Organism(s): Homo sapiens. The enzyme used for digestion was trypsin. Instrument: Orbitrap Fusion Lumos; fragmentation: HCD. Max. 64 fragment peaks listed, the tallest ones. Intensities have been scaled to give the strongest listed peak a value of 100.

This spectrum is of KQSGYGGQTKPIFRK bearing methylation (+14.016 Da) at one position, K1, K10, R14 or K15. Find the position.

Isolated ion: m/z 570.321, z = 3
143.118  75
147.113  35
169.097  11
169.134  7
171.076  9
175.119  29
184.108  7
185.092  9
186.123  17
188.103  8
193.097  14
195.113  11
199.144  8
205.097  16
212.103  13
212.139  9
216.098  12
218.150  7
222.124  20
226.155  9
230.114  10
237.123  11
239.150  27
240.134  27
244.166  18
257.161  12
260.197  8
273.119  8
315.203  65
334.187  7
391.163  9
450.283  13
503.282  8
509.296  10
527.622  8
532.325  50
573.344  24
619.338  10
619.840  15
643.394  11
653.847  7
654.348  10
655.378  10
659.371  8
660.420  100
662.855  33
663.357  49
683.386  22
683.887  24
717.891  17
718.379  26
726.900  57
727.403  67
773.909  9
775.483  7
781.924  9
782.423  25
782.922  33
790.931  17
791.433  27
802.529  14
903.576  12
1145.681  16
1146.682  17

The modified site is K10, giving KQSGYGGQTK[Methyl]PIFRK. Judged by y3 at 450.283 and y5 at 660.420, the fit is to K10 and not to R14. Putting the modification on K10 matches y1 at 147.113, y3 at 450.283 and y5 at 660.420; putting it on K15 does not. The modification must be on K10, not on K1, to fit y10(2+) at 573.344, y12(2+) at 683.386 and y13(2+) at 726.900.

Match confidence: 90%
Marked peaks: y5 (660.420) | y13(2+) iso1 (727.403) | y13(2+) (726.900) | y1 (147.113) | y14-17(2+) iso1 (782.922) | b2-17 (240.134) | y14(2+) iso1 (791.433) | b2-18 (239.150) | y14-17(2+) (782.423) | y12(2+) iso1 (683.887) | y10(2+) (573.344) | y12(2+) (683.386) | y13-18(2+) (717.891) | y10 iso1 (1146.682) | y14(2+) (790.931) | y10 (1145.681) | y6 (802.529) | y3 (450.283) | b2 (257.161) | y7 (903.576) | y5-17 (643.394) | b14(2+) (781.924) | int QSG (273.119) | y14(3+) (527.622)